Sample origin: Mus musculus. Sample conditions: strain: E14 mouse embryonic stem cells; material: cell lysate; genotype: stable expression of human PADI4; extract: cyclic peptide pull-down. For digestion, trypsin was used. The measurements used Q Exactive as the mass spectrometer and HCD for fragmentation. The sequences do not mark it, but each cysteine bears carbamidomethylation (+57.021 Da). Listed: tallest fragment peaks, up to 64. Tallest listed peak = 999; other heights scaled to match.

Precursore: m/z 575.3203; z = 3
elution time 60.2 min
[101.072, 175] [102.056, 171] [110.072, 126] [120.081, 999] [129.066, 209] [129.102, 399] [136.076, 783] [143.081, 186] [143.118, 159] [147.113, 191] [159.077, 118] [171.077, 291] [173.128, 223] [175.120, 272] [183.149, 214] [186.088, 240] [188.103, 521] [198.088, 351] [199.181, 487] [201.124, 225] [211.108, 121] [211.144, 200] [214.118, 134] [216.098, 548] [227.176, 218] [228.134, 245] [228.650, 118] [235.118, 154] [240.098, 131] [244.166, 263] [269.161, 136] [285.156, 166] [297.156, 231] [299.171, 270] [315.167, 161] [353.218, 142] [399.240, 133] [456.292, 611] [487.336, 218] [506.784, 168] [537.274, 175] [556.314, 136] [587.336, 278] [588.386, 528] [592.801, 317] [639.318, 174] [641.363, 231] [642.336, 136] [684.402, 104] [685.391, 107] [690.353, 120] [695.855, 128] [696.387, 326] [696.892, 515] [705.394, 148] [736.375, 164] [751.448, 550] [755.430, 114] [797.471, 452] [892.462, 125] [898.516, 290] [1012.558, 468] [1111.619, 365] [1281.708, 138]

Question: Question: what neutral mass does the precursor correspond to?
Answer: 1722.939 Da. Working: subtract the proton mass 1.00728 from the m/z, then multiply by 3.

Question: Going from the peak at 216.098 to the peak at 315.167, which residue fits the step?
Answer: The observed gap, 99.069, agrees with the residue mass of valine (V), 99.068.

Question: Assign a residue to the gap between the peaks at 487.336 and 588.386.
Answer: Spacing 101.050 -> threonine (T), residue mass 101.048.

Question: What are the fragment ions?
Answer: 147.113 y1, 487.336 y4, 588.386 y5, 751.448 y6, 898.516 y7, 1012.558 y8, 506.784 y8++, 1111.619 y9, 556.314 y9++, 641.363 y11++, 705.394 y12++, 216.098 b2, 315.167 b3, 129.102 y1-H2O, 696.387 y12-H2O++, 696.892 y12-NH3++, 198.088 b2-H2O, 297.156 b3-H2O, 188.103 a2, 173.128 internal TV-CO, 186.088 internal QG, 201.124 internal TV, 214.118 internal VN, 228.134 internal VQ, 285.156 internal VQG, 299.171 internal QGI, 101.072 imm(Q), 120.081 imm(F), 136.076 imm(Y)

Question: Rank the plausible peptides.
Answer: NTVQGIVNFYTALRK (99%)